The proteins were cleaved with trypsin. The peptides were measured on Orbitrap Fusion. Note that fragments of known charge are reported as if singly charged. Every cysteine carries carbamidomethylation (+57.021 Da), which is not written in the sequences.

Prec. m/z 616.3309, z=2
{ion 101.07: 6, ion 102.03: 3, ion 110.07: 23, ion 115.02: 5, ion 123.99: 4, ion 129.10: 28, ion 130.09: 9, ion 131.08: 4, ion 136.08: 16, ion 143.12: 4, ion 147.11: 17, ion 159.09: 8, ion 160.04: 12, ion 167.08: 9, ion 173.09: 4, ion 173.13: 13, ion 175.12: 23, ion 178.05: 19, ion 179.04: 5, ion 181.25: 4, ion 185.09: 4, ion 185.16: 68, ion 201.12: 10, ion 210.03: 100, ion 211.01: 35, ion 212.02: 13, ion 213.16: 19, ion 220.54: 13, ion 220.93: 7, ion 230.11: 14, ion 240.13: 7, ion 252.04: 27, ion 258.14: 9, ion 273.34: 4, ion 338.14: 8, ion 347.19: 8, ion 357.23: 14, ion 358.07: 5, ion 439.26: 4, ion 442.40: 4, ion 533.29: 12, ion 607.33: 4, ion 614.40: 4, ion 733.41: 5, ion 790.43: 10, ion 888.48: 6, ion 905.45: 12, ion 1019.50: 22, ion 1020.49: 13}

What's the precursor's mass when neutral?
M = (m/z − 1.00728) × 2 = 1230.647 Da.

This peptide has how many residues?
12 residues in total.

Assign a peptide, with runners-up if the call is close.
  IVNDGSISVAEK - 99%

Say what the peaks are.
147.11 y1 +K | 347.19 y3 +AE | 533.29 y5 +SV | 733.41 y7 +SI | 790.43 y8 +G | 905.45 y9 +D | 1019.50 y10 +N | 213.16 b2 +IV | 129.10 y1-H2O | 130.09 y1-NH3 | 258.14 y2-H2O | 185.16 a2 | 607.33 p-H2O^2

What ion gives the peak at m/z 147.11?
That's y1 at m/z 147.11, in other words the last residue (K), charge 1+.